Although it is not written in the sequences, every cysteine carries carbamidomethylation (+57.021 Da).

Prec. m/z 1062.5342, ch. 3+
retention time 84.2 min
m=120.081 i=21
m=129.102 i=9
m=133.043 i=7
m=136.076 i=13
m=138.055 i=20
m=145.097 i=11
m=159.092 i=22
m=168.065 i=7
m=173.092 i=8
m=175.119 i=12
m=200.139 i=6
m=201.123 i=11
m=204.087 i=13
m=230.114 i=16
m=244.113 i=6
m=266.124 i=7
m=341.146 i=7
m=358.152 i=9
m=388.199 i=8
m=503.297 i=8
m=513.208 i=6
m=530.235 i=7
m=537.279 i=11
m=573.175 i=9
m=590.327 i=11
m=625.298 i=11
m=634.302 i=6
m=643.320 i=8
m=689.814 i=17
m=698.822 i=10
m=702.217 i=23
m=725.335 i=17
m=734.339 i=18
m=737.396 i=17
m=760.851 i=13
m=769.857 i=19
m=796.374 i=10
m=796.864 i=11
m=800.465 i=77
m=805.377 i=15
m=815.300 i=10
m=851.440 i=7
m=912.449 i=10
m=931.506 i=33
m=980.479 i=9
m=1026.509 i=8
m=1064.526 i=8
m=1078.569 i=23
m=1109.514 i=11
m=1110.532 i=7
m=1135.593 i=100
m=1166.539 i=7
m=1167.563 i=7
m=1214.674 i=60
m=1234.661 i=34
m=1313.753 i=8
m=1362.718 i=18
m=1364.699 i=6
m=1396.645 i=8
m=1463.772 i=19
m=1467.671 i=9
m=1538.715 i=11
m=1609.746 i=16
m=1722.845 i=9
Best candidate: HQGTITVNEEGTEAAALTQVGFMPLSSQIR
Match confidence: almost certain
Alternative assignments: -
Modified residues: none; Precursor mass error: -0.5 ppm; Explained intensity: 69%; Bond coverage: 22 of 29; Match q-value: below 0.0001; Observed mass: 3184.581 Da
Labelled peaks: {"y1": 175.12, "y4": 503.30, "y5": 590.33, "y7": 800.47, "y8": 931.51, "y9": 1078.57, "y10": 1135.59, "y11": 1234.66, "y12": 1362.72, "y13": 1463.77, "b2": 266.12, "b5": 537.28, "b7": 737.40, "b8": 851.44, "b9": 980.48, "b10": 1109.51, "b11": 1166.54, "b12++": 634.30, "b13": 1396.65, "b13++": 698.82, "b14": 1467.67, "b14++": 734.34, "b15": 1538.72, "b15++": 769.86, "b16": 1609.75, "b16++": 805.38, "b17": 1722.85, "b18++": 912.45, "b4-NH3++": 204.09, "b12-H2O++": 625.30, "b13-H2O++": 689.81, "b14-H2O++": 725.34, "b15-H2O++": 760.85, "b16-H2O++": 796.37, "b16-NH3++": 796.86, "int(TV)": 201.12, "int(TQ)": 230.11, "F immonium": 120.08}

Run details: This one is from Dicentrarchus labrax. Experimental condition: material: blood serum. Digestion was done with trypsin. The mass spectrometer was Orbitrap Exploris 480.